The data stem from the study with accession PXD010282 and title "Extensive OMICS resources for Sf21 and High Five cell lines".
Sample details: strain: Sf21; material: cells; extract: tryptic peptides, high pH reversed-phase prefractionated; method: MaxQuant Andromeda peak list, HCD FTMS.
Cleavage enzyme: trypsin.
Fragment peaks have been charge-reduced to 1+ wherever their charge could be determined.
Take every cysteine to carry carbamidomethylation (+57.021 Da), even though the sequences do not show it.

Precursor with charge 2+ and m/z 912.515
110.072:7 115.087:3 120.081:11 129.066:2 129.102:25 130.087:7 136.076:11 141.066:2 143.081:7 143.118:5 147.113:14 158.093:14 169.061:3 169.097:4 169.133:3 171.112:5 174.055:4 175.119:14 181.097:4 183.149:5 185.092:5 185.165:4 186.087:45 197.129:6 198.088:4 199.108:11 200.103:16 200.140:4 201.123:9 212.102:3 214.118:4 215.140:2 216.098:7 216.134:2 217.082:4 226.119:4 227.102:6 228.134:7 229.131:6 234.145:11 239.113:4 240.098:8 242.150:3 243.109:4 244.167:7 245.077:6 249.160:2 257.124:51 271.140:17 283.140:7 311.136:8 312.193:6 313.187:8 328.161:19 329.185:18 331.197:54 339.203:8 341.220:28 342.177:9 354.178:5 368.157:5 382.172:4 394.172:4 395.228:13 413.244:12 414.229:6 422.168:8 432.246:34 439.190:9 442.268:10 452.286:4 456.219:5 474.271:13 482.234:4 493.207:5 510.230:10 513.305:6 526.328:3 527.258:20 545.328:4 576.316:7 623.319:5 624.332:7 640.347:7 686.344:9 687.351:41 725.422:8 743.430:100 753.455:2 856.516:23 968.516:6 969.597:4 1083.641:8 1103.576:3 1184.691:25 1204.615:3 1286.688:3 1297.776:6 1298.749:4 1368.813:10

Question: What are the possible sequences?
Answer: NAAAQAITNIIPTITPSK
Confidence: firm

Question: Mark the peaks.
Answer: 115.087 [AA-CO internal] | 129.102 [y1-H2O] | 130.087 [y1-NH3] | 143.081 [AA internal] | 147.113 [y1] | 158.093 [a2] | 169.061 [b2-NH3] | 171.112 [PT-CO internal] | 181.097 [PT-H2O internal] | 185.092 [PS internal] | 186.087 [b2] | 197.129 [IT-H2O internal] | 198.088 [TN-H2O internal] | 199.108 [PT internal] | 200.103 [AQ internal] | 200.140 [NI-CO internal] | 214.118 [AAA internal] | 215.140 [IT internal] | 216.098 [TN internal] | 216.134 [y2-H2O] | 228.134 [NI internal] | 229.131 [a3] | 234.145 [y2] | 239.113 [b3-H2O] | 240.098 [b3-NH3] | 257.124 [b3] | 271.140 [AAQ internal] | 311.136 [b4-NH3] | 312.193 [IPT internal] | 313.187 [y3-H2O] | 328.161 [b4] | 329.185 [ITN internal] | 331.197 [y3] | 341.220 [NII internal] | 342.177 [AAAQ internal] | 432.246 [y4] | 439.190 [b5-NH3] | 442.268 [ITNI internal] | 456.219 [b5] | 510.230 [b6-NH3] | 527.258 [b6] | 545.328 [y5] | 623.319 [b7-NH3] | 640.347 [b7] | 725.422 [y7-H2O] | 743.430 [y7] | 856.516 [y8] | 968.516 [b10] | 969.597 [y9] | 1083.641 [y10] | 1184.691 [y11] | 1297.776 [y12] | 1368.813 [y13]

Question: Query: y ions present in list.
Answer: y1, y2, y3, y4, y5, y7, y8, y9, y10, y11, y12 and y13.

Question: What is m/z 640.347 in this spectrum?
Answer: m/z 640.347 is assigned as b7, that is, the first 7 residues (NAAAQAI), charge 1+.

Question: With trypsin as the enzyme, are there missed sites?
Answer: Missed cleavages: none.

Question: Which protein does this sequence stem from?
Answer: Huntingtin (LOC118270753, A0A9R0DVC5, Spodoptera frugiperda), residues 886 to 903; the same sequence is also encoded elsewhere (other genes: 1).